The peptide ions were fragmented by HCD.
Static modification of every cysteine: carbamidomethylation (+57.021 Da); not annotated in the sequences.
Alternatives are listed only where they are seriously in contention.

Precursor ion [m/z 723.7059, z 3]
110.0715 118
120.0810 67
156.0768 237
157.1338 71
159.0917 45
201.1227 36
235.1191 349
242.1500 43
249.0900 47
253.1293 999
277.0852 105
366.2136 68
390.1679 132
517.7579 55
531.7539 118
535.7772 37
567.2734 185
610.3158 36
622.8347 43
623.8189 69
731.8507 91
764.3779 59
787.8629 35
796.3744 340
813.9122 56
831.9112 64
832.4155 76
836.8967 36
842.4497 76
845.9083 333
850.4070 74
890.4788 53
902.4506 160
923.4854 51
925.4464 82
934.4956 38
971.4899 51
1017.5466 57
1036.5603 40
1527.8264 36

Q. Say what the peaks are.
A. 156.08 is y1 +H, 253.13 is y2 +P, 366.21 is y3 +I, 923.49 is y8, 1036.56 is y9 +L, 622.83 is y11^2 +HA, 890.48 is y16^2, 277.09 is b2 +M[+15.9949]E, 390.17 is b3 +I, 925.45 is b8, 531.75 is b9^2 +H, 567.27 is b10^2 +A, 623.82 is b11^2 +L, 731.85 is b13^2 +TD, 796.37 is b14^2 +E, 845.91 is b15^2 +V, 902.45 is b16^2 +I, 235.12 is y2-18, 836.90 is b15-18^2, 249.09 is a2, 110.07 is imm H

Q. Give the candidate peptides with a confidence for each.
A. M[+15.9949]EIVDHALHALTDEVIIPH
Confidence: 99%
Alternatives: none in contention

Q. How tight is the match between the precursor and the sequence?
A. The theoretical value, m/z 723.7051, yields a relative error of +1.1 ppm.

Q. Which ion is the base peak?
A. mz=253.1293; ion=y2; description=the last 2 residues (PH), charge 1+